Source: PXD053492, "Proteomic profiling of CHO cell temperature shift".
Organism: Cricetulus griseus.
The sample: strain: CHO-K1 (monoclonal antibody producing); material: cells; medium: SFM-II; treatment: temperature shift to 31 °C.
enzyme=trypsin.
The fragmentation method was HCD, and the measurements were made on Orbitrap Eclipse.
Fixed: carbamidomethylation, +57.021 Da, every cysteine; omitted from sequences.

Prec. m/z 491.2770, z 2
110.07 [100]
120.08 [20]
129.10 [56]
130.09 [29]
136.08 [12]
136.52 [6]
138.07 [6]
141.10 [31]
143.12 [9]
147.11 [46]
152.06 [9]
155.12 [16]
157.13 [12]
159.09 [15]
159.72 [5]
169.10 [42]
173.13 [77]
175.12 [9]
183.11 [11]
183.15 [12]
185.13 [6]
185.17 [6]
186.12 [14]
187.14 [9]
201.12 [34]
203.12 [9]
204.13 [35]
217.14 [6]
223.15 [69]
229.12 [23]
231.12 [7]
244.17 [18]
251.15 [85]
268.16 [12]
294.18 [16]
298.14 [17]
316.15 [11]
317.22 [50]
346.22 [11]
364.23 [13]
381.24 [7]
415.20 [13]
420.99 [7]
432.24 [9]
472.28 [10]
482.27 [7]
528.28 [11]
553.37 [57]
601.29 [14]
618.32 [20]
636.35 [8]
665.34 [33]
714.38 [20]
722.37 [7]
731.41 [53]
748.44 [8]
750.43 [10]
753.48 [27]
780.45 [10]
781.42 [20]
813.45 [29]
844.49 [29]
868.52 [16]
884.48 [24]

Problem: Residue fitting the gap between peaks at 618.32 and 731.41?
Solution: The residue mass of leucine or isoleucine (L/I) is 113.08, which matches the gap of 113.09.

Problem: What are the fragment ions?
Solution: 110.07 -> imm. H, 251.15 -> b2, 223.15 -> a2, 129.10 -> y1-H2O, 731.41 -> y6, 317.22 -> y3, 147.11 -> y1, 204.13 -> y2, 201.12 -> internal DL-CO, 665.34 -> b5, 130.09 -> y1-NH3, 844.49 -> y7, 229.12 -> internal DL, 618.32 -> y5, 714.38 -> y6-NH3, 159.09 -> imm. W, 601.29 -> y5-NH3, 186.12 -> y2-H2O, 364.23 -> b3, 415.20 -> internal IWD, 346.22 -> b3-H2O, 528.28 -> internal LIWD, 432.24 -> y4, 482.27 -> prec-H2O^2

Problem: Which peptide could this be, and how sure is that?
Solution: HLIWDLGK
Probability: 0.99

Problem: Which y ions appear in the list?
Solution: y1, y2, y3, y4, y5, y6 and y7.

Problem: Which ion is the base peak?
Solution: The peak at m/z 110.07 is imm. H: the immonium ion of histidine.

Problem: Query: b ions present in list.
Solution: b2, b3 and b5.